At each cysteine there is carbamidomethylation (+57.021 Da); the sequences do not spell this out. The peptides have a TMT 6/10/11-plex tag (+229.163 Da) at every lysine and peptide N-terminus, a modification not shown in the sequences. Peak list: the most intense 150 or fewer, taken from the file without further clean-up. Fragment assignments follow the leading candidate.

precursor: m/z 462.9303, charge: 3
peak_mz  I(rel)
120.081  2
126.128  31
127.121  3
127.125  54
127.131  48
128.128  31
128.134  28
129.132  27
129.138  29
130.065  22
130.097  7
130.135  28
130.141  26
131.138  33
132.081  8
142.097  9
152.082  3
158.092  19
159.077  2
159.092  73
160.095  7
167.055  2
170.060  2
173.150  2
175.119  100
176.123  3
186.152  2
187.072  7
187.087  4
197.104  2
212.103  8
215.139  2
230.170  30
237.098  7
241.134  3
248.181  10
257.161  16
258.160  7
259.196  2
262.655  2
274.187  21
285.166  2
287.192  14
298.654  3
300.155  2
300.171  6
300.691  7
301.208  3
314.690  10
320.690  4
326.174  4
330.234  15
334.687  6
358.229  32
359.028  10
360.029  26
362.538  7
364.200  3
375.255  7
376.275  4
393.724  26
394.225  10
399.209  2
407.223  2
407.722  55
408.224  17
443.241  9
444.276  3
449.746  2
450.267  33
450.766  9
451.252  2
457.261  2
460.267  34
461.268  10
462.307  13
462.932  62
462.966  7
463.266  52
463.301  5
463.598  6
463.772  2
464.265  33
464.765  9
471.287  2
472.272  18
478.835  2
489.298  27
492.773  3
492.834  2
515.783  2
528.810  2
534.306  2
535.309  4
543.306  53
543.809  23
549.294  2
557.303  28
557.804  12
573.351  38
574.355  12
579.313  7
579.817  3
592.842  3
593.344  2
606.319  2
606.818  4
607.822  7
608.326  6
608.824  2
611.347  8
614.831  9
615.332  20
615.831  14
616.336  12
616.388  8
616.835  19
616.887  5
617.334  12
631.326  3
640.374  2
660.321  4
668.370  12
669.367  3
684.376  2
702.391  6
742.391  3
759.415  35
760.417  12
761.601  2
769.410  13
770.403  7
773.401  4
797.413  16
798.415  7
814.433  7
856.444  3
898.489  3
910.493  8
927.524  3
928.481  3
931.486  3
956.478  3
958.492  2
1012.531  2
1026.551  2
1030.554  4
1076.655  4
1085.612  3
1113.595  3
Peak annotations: 175.119 (y1) | 159.092 (immonium W) | 462.932 (p(3+)) | 407.722 (b6(2+)) | 127.125 (reporter) | 463.266 (p(3+) iso1) | 127.131 (reporter) | 573.351 (y4) | 759.415 (y6) | 460.267 (y3) | 131.138 (reporter) | 358.229 (b2) | 126.128 (reporter) | 128.128 (reporter) | 230.170 (cleaved tag) | 129.138 (reporter) | 128.134 (reporter) | 557.303 (b8(2+)) | 130.135 (reporter) | 129.132 (reporter) | 130.141 (reporter) | 274.187 (y2) | 158.092 (y1-NH3) | 472.272 (b3) | 408.224 (b6(2+) iso1) | 797.413 (b6-NH3) | 257.161 (y2-NH3) | 330.234 (a2) | 287.192 (b1) | 668.370 (b5-NH3) | 574.355 (y4 iso1) | 760.417 (y6 iso1) | 557.804 (b8(2+) iso1) | 314.690 (b4(2+)) | 461.268 (y3 iso1) | 443.241 (y3-NH3) | 611.347 (b4-NH3) | 910.493 (b7-NH3) | 814.433 (b6) | 798.415 (b6-NH3 iso1) | 187.072 (int. GE) | 160.095 (immonium W iso1) | 300.171 (int. LW) | 702.391 (y5) | 334.687 (b5-NH3(2+)) | 463.598 (p(3+) iso2) | 1085.612 (a8) | 176.123 (y1 iso1) | 742.391 (y6-NH3) | 444.276 (a3) | 1113.595 (b8) | 898.489 (y7-NH3) | 927.524 (b7) | 127.121 (reporter) | 457.261 (p-NH3(3+)) | 159.077 (int. GE-CO) | 399.209 (b6-NH3(2+)) | 684.376 (y5-H2O) | 1012.531 (y8-NH3) | 449.746 (y7-NH3(2+)) | 259.196 (a1) | 300.155 (int. GEL)
Candidates:
#1 GANRGELWVR - 99%
PTMs: only the fixed ones | Mass error: -2.9 ppm | Explained intensity: 65% | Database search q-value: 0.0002 | From protein: Caspase-4 (CASP4, P49662) | Species: Homo sapiens | Precursor neutral mass: 1385.769 Da

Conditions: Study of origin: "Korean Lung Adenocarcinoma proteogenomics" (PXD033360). Organism of origin: Homo sapiens. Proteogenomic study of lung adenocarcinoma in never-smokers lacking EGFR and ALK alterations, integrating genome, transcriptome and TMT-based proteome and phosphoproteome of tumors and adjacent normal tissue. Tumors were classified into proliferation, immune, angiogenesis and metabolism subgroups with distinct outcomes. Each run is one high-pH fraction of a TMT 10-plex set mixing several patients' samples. Recorded for this sample: material: lung tissue; clinical group: never-smoker lung adenocarcinoma without EGFR or ALK alteration; extract: tryptic peptides, high-pH reversed-phase fraction, global proteome; fraction: 16. The peptides come from proteins digested with trypsin. Tandem mass spectra were obtained on Q Exactive by means of HCD fragmentation.